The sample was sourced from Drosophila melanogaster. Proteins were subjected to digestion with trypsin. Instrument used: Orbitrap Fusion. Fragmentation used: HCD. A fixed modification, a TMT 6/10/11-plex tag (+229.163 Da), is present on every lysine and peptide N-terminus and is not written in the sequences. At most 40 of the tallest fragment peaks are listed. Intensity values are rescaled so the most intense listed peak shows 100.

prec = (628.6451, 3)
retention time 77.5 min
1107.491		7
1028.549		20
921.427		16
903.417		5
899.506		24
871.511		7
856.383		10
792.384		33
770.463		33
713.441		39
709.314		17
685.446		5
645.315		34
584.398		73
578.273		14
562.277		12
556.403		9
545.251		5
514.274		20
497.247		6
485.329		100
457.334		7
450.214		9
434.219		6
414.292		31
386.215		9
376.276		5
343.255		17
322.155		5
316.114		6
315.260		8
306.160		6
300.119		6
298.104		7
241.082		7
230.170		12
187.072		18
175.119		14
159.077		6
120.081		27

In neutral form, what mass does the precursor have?
1882.913 Da, from (m/z − 1.00728) × 3.

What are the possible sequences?
IAAVEGEEFM(ox)QQMR - highly likely; IAAVEGEEFMQQM(ox)R - less likely
The doubt is over which residue is modified.

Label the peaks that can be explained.
mz,ion
120.081,imm(F)
159.077,int. EG-CO
175.119,y1
187.072,int. EG
230.170,whole tag
298.104,int. EGE-H2O
306.160,y2
315.260,a1
316.114,int. EGE
343.255,b1
414.292,b2
434.219,y3
457.334,a3
485.329,b3
545.251,y4-NH3
556.403,a4
562.277,y4
584.398,b4
645.315,y5-CH4SO
685.446,a5
709.314,y5
713.441,b5
770.463,b6
792.384,y6-CH4SO
856.383,y6
871.511,a7
899.506,b7
921.427,y7-CH4SO
1028.549,b8
1107.491,y9-CH4SO

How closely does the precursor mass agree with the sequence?
Calc. m/z 628.6446, error +0.8 ppm.

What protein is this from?
Stretchin-Mlck, isoform R (Strn-Mlck, A1ZA73), residues 416 to 429.

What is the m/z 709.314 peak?
The ion observed at m/z 709.314 is y5. It represents the last 5 residues (MQQMR), charge 1+.